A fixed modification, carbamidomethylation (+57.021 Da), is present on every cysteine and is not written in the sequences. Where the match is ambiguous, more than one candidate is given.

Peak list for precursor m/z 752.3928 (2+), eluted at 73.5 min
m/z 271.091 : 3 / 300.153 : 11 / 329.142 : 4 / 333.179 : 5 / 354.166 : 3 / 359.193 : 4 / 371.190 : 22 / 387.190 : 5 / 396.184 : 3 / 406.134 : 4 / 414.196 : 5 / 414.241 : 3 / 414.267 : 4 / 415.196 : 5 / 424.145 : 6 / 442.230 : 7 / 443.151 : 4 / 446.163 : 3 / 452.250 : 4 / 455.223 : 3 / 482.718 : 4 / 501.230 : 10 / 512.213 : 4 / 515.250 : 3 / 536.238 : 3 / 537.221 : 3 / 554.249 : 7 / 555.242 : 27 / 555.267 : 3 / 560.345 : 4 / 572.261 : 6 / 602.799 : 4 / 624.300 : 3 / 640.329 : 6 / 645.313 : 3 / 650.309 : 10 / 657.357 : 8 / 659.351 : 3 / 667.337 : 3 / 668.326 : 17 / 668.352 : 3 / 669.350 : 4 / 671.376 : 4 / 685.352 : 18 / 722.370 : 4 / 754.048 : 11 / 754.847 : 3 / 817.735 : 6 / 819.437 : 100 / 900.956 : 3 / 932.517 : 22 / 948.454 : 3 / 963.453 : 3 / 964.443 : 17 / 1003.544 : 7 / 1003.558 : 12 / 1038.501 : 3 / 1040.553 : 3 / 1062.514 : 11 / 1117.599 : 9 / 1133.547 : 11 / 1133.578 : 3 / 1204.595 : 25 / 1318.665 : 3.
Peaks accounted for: 819.437 = y7, 932.517 = y8 +I, 1003.558 = y9 +A, 1117.599 = y10 +N, 387.190 = b4, 501.230 = b5 +N, 572.261 = b6 +A, 685.352 = b7 +I, 555.242 = b6-NH3, 667.337 = b7-H2O, 668.326 = b7-NH3, 359.193 = a4, 657.357 = a7, 414.196 = internal-DLNA
Leading candidate: GTDLNAIPSFAIER (probable, 90%)
Mods: none; Theoretical neutral mass: 1502.7729 Da; Precursor error: -1.2 ppm; Intensity explained: 47%; Bonds covered: 4 of 13; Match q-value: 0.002; Termini: one end was not made by the enzyme; Residues the ladder does not order: G1-L4, P8-R14

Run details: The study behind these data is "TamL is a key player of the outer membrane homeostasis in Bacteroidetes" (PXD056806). Sample source (organism): Flavobacterium johnsoniae. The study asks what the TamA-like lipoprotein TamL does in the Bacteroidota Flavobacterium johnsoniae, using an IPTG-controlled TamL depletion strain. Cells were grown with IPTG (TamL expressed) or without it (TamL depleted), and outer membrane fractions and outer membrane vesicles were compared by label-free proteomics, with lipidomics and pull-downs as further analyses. Conditions of this sample: medium: CYE medium. Protease for the digest: trypsin. Analysis was carried out on timsTOF Pro.